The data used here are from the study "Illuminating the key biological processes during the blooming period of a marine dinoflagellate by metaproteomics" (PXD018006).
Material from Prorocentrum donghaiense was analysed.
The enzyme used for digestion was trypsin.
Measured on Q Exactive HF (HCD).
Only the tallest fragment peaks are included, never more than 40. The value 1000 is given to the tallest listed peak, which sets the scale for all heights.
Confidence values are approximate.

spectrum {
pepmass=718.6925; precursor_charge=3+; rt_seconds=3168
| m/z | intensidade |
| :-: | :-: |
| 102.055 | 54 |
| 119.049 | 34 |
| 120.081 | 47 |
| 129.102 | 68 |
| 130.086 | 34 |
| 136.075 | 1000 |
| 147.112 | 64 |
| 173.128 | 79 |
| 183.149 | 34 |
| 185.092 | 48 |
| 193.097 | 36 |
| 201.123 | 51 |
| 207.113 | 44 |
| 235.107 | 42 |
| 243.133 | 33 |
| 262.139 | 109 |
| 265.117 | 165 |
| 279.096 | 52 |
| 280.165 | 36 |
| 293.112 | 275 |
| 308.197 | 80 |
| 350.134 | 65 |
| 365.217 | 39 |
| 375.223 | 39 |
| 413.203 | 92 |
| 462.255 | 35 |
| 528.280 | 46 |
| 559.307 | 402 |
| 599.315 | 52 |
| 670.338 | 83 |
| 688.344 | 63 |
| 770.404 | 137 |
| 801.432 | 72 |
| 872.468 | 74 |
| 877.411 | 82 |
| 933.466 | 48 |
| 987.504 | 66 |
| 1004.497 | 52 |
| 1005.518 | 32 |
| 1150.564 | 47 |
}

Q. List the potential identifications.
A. YELPPLGYAYDALEPSIDK [0.99]

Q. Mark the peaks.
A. 102.055 (imm E), 129.102 (y_1-18), 130.086 (y_1-17), 136.075 (imm Y), 147.112 (y_1), 173.128 (internal-SI-28), 185.092 (internal-PS), 201.123 (internal-SI), 207.113 (internal-YA-28), 235.107 (internal-YA), 243.133 (internal-EL), 262.139 (y_2), 265.117 (a_2), 279.096 (internal-YD), 293.112 (b_2), 308.197 (internal-LPP), 350.134 (internal-AYD), 365.217 (internal-PPLG), 375.223 (y_3), 413.203 (internal-PSID), 462.255 (y_4), 528.280 (internal-PPLGY), 559.307 (y_5), 599.315 (internal-PPLGYA), 670.338 (y_6-18), 688.344 (y_6), 770.404 (b_7), 801.432 (y_7), 872.468 (y_8), 933.466 (b_8), 987.504 (y_9), 1004.497 (b_9), 1150.564 (y_10)

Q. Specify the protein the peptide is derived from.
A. Superoxide dismutase [Fe] (PCOR1329_LOCUS24954, A0ABN9RYX8, Prorocentrum cordatum), residues 60 to 78; number of other genes with the same peptide: 3.

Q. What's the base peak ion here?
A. The ion at m/z 136.075 is imm Y, corresponding to the immonium ion of tyrosine.

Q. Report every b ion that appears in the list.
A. b2, b7, b8 and b9.

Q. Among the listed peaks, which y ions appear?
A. y1, y2, y3, y4, y5, y6, y7, y8, y9 and y10.